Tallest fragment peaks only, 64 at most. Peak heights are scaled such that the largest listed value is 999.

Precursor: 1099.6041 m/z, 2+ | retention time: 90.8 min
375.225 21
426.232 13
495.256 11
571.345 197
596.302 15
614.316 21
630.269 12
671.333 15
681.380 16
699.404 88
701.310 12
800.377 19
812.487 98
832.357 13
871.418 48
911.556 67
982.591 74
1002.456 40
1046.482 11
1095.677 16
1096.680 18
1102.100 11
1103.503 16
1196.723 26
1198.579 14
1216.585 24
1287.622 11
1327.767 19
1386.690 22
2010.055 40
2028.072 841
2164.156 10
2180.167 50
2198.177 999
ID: AVPASSTGEAMTLAVLQPVLDK, high, 90%
Monoisotopic mass: 2197.1664 Da
Matched intensity: 95%
Backbone bonds with an ion: 14 of 21
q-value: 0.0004
Observed mass: 2197.194 Da
Termini: one end was not made by the enzyme
Residues whose order the peaks leave open: A1-V2, P3-S5, S6-T7, P18-V19, L20-K22
Peaks accounted for:
p: 2198.177
y20: 2028.072
y5: 571.345
y7: 812.487
y6: 699.404
y9: 982.591
y8: 911.556
b10: 871.418
y20-H2O: 2010.055
b11: 1002.456
y11: 1196.723
b13: 1216.585
b15: 1386.690
y3: 375.225
b7: 614.316
b9: 800.377
y12: 1327.767
y10 13C: 1096.680
b12: 1103.503
y10: 1095.677
b8: 671.333
b7-H2O: 596.302
b13-H2O: 1198.579
b5: 426.232
b6-H2O: 495.256
b14: 1287.622

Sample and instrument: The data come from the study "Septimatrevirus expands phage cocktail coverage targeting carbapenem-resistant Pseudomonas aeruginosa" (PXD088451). The enzyme used for digestion was trypsin. These spectra were measured on timsTOF HT.